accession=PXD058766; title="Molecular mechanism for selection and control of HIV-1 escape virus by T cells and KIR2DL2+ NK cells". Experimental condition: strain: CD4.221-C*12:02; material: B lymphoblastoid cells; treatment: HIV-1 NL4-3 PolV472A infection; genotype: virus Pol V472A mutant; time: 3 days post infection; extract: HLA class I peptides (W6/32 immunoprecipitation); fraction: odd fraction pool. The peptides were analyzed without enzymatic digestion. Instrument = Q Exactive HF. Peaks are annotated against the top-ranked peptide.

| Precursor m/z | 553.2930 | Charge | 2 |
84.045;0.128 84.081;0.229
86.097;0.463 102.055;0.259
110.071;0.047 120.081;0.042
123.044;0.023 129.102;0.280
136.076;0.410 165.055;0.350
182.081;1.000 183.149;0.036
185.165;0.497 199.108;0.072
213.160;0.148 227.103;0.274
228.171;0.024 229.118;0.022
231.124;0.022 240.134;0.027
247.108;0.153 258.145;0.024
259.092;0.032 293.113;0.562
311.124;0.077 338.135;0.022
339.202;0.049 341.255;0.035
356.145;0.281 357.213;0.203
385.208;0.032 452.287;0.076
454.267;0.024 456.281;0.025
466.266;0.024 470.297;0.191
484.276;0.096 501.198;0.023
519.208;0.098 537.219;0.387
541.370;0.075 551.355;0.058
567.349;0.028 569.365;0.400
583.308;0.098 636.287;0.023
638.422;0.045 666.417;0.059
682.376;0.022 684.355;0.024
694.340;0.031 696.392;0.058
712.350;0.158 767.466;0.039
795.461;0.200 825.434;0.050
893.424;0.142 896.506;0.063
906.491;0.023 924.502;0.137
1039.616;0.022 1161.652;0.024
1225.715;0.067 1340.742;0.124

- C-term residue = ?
  Residue: tyrosine (Y).

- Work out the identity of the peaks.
  182.081 → y1 +Y
311.124 → y2 +E
537.219 → y4 +PE
636.287 → y5 +V
893.424 → y7 +KE
213.160 → b2 +LV
341.255 → b3 +K
470.297 → b4 +E
569.365 → b5 +V
666.417 → b6 +P
795.461 → b7 +E
924.502 → b8 +E
293.113 → y2-H2O
519.208 → y4-H2O
452.287 → b4-H2O
551.355 → b5-H2O
906.491 → b8-H2O
185.165 → a2
541.370 → a5
638.422 → a6
767.466 → a7
896.506 → a8
199.108 → internal PE-CO
227.103 → internal PE
228.171 → internal VK
229.118 → internal EV
240.134 → internal KE-H2O
258.145 → internal KE
259.092 → internal EE
338.135 → internal PEE-H2O
339.202 → internal VKE-H2O
356.145 → internal PEE
357.213 → internal VKE
454.267 → internal KEVP
456.281 → internal VKEV
84.045 → immonium E-H2O
84.081 → immonium K-NH3
86.097 → immonium L/I
102.055 → immonium E
136.076 → immonium Y

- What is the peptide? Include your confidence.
  LVKEVPEEY
Confidence: firm, 99%

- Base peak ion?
  m/z: 182.081 | Ion: y1 | Description: the last residue (Y), charge 1+

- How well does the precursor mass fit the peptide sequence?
  The calculated m/z comes out at 553.2924, for an error of +1.0 ppm.